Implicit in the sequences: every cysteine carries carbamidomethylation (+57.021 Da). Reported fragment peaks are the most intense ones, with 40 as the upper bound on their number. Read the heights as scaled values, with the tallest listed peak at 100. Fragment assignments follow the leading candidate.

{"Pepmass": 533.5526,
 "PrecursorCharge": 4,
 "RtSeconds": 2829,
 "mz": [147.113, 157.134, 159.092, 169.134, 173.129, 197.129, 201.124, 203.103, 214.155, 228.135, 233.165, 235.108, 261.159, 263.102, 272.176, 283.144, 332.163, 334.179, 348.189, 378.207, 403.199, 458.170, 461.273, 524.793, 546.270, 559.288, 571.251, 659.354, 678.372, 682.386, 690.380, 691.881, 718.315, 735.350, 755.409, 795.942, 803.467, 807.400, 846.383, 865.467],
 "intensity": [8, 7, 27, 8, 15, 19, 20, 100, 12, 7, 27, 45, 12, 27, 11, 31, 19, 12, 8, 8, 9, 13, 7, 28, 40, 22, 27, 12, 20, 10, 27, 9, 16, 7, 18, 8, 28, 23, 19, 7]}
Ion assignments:
546.27	y5
159.09	immonium W
659.35	y6
214.16	a2
682.39	y13++
147.11	y1
795.94	y15++
Candidate: QIWLNLGVKPSHVLPGNMK (fairly confident, 90%)
Molecular formula: C98H159N27O24S; Precursor error: +1.9 ppm; Bond coverage: 5 of 18; Residues whose order the peaks leave open: Q1-L4, N5-L6, G7-V13, P15-M18

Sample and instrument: Derived from Psylliodes chrysocephalus. Recorded for this sample: material: whole body, adult females (pool of 4). The enzyme used for digestion was trypsin. MS/MS on Q Exactive, fragmentation by HCD.